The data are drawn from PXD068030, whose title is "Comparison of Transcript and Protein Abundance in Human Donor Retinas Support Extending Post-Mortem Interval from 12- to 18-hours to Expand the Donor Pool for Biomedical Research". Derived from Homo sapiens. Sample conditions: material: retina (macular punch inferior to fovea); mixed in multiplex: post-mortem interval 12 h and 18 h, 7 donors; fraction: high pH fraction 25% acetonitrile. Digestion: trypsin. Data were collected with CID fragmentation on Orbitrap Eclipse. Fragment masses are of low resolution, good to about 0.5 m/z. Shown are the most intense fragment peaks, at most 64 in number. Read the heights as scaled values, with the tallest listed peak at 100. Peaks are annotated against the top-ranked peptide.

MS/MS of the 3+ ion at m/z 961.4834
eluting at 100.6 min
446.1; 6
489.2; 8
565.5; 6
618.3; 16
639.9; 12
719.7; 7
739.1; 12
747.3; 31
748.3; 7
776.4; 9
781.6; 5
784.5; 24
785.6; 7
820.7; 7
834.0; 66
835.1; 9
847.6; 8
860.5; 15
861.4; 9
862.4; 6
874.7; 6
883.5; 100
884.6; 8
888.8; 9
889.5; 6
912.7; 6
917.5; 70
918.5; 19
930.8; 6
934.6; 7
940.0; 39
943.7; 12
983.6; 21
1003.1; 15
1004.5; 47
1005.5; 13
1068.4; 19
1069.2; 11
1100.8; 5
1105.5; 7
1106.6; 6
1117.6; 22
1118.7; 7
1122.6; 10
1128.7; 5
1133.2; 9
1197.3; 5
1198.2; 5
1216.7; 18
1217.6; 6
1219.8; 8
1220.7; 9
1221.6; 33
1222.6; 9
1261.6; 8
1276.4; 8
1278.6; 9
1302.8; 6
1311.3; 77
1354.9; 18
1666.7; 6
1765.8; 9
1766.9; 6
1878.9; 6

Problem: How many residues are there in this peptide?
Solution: The peptide is 22 residues long.

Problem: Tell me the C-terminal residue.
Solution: Arginine [R].

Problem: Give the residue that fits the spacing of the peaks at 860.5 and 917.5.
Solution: The gap comes to 57.0. The residue that fits is glycine (G), residue mass 57.0.

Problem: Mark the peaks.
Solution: 489.2 = y4, 618.3 = y5, 747.3 = y6, 860.5 = y7, 917.5 = y8, 1004.5 = y9, 1117.6 = y10, 1216.7 = y11, 776.4 = b4, 1122.6 = b6, 1221.6 = b7, 1278.6 = b8, 639.9 = b8 2+, 784.5 = b10 2+, 1666.7 = b11, 834.0 = b11 2+, 1765.8 = b12, 883.5 = b12 2+, 1878.9 = b13, 940.0 = b13 2+, 983.6 = b14 2+, 1068.4 = b16 2+, 1133.2 = b17 2+, 1311.3 = b20 2+, 1354.9 = b21 2+, 1105.5 = b6-NH3, 874.7 = b12-H2O 2+, 1003.1 = b15-H2O 2+, 934.6 = a5, 748.3 = y6 iso1, 861.4 = y7 iso1, 918.5 = y8 iso1, 1005.5 = y9 iso1, 1106.6 = b6-NH3 iso1, 1217.6 = y11 iso1, 1222.6 = b7 iso1, 1766.9 = b12 iso1

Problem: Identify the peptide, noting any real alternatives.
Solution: (tmtpro)-TLQEWC(cam)VGC(cam)EVVLSGIEEQVSR - secure